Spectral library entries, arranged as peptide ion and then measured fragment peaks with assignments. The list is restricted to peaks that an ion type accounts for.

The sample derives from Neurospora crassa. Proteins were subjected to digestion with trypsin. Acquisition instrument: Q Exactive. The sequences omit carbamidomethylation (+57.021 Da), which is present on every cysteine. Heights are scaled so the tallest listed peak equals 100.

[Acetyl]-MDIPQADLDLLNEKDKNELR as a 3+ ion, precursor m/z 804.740
> 101.072;29 imm. Q
> 104.053;25 imm. M
> 146.064;39 a1
> 174.059;100 b1
> 175.120;49 y1
> 198.124;28 internal-PQ-28
> 199.181;33 internal-LL-28
> 201.124;81 internal-DI-28
> 226.119;92 internal-PQ
> 227.175;14 internal-LL
> 229.119;15 internal-DI
> 288.204;47 y2
> 289.086;86 b2
> 297.156;38 internal-PQA
> 342.204;15 internal-LDL
> 344.146;12 internal-DLD
> 374.175;24 a3
> 412.184;47 internal-PQAD
> 415.183;12 internal-ADLD
> 531.288;14 y4
> 640.295;35 internal-PQADLD
> 659.386;64 y5
> 686.387;23 y11(2+)
> 774.411;33 y6
> 800.445;18 y13(2+)
> 857.949;18 y14(2+)
> 893.470;34 y15(2+)
> 902.513;29 y7
> 948.988;17 y16-17(2+)
> 957.497;13 y16(2+)
> 997.517;14 y17-17(2+)
> 1006.029;54 y17(2+)
> 1031.541;20 y8
> 1128.574;15 y9-17
> 1145.594;53 y9
> 1258.681;29 y10
> 1371.769;23 y11
> 1486.776;18 y12
Confidence: 0.99